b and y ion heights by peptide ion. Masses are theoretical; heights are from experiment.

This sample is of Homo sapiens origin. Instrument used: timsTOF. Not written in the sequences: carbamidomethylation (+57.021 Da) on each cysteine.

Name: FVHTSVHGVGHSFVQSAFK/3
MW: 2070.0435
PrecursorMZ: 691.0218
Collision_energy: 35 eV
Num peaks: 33
294.181 448 y2
384.203 260 b3
404.709 408 b7++
452.250 435 y4
482.754 605 b9++
485.251 426 b4
525.772 152 y9++
554.283 488 y10++
572.283 300 b5
579.794 488 b11++
580.309 251 y5
603.817 739 y11++
623.310 461 b12++
632.328 430 y12++
671.351 479 b6
700.857 148 y13++
746.378 390 b14++
750.391 224 y14++
793.907 542 y15++
808.410 134 b7
810.408 430 b15++
826.446 350 y7
844.431 842 y16++
853.924 336 b16++
865.432 367 b8
889.442 390 b17++
912.961 999 y17++
913.478 600 y8
964.500 273 b9
1107.558 184 y10
1206.627 170 y11
1263.648 184 y12
1400.707 193 y13

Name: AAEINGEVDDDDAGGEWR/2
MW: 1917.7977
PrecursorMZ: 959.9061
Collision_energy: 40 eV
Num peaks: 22
272.124 999 b3
361.198 671 y2
385.208 455 b4
490.241 485 y3
499.251 462 b5
556.273 597 b6
604.284 708 y5
675.321 343 y6
685.315 515 b7
784.384 924 b8
790.348 261 y7
899.411 932 b9
905.375 589 y8
1014.437 604 b10
1020.402 552 y9
1129.464 455 b11
1135.429 544 y10
1234.497 261 y11
1315.528 268 b13
1363.540 261 y12
1420.561 253 y13
1534.604 283 y14

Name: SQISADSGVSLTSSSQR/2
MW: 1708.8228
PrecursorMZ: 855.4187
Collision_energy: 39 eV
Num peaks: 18
216.098 915 b2
329.182 504 b3
416.214 823 b4
564.274 999 y5
602.278 344 b6
665.321 479 y6
689.310 730 b7
746.332 336 b8
778.405 344 y7
845.400 789 b9
865.437 630 y8
964.506 646 y9
1021.527 520 y10
1108.559 571 y11
1146.564 285 b12
1223.586 386 y12
1381.655 252 y14
1494.739 386 y15

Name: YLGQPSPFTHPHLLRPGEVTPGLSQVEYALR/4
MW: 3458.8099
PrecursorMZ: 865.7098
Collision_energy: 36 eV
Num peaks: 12
277.155 532 b2
334.176 893 b3
359.240 262 y3
462.235 262 b4
539.798 999 y9++
616.835 639 y11++
651.346 475 y5
750.414 975 y6
965.505 475 y8
1128.547 344 b10
1232.663 328 y11
1248.163 631 b23++

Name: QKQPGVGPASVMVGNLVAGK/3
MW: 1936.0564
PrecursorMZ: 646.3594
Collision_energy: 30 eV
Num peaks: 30
257.161 612 b2
275.171 199 y3
374.240 591 y4
385.219 612 b3
396.722 886 b8++
475.756 725 b10++
525.291 537 b11++
590.811 505 b12++
601.367 349 y6
621.847 607 y13++
638.362 150 b6
640.345 758 b13++
650.358 817 y14++
658.388 999 y7
668.856 618 b14++
695.383 322 b7
725.877 311 b15++
757.457 967 y8
776.929 478 y17++
831.953 494 b17++
840.959 370 y18++
867.472 462 b18++
888.497 542 y9
895.983 655 b19++
950.505 161 b10
987.566 231 y10
1049.574 526 b11
1074.598 381 y11
1145.635 403 y12
1299.709 510 y14

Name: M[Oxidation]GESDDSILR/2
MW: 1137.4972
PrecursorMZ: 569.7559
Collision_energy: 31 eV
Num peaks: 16
205.064 240 b2
288.203 312 y2
334.107 369 b3
401.287 434 y3
421.139 303 b4
488.319 321 y4
536.166 108 b5
603.346 461 y5
651.193 341 b6
718.373 574 y6
738.225 81 b7
805.405 999 y7
851.309 151 b8
934.448 273 y8
964.393 154 b9
991.469 547 y9

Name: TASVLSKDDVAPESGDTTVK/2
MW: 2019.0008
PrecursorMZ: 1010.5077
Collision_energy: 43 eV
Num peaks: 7
620.325 378 y6
836.400 425 y8
933.452 472 y9
1004.490 999 y10
1103.558 362 y11
1461.707 393 y14
1548.739 393 y15

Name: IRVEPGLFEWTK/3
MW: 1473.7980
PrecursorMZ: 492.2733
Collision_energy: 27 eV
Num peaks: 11
355.679 598 y5++
369.261 313 b3
434.240 836 y3
489.258 421 y8++
498.303 999 b4
563.282 428 y4
652.378 578 b6
710.351 482 y5
765.462 421 b7
823.435 360 y6
880.456 170 y7

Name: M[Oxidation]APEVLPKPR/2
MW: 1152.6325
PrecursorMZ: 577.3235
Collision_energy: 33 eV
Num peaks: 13
272.172 426 y2
316.133 122 b3
400.267 254 y3
445.175 263 b4
497.319 999 y4
544.244 542 b5
610.404 473 y5
657.328 244 b6
709.472 467 y6
754.380 298 b7
838.515 276 y7
935.567 473 y8
1006.604 188 y9

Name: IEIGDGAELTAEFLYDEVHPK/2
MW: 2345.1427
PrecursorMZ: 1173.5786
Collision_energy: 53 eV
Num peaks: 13
244.166 999 y2
356.218 569 b3
381.224 330 y3
413.239 440 b4
656.325 500 b7
724.362 789 y6
785.368 729 b8
887.426 769 y7
898.452 789 b9
1000.510 539 y8
1147.578 350 y9
1276.621 709 y10
1347.658 350 y11

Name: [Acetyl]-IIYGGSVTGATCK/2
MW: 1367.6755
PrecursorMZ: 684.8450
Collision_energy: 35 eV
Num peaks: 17
269.186 865 b2
307.143 436 y2
408.191 575 y3
432.249 621 b3
479.228 360 y4
489.271 261 b4
536.250 360 y5
546.292 500 b5
633.324 203 b6
637.297 563 y6
732.393 343 b7
736.366 459 y7
823.398 378 y8
880.419 999 y9
937.441 923 y10
1100.504 529 y11
1213.588 389 y12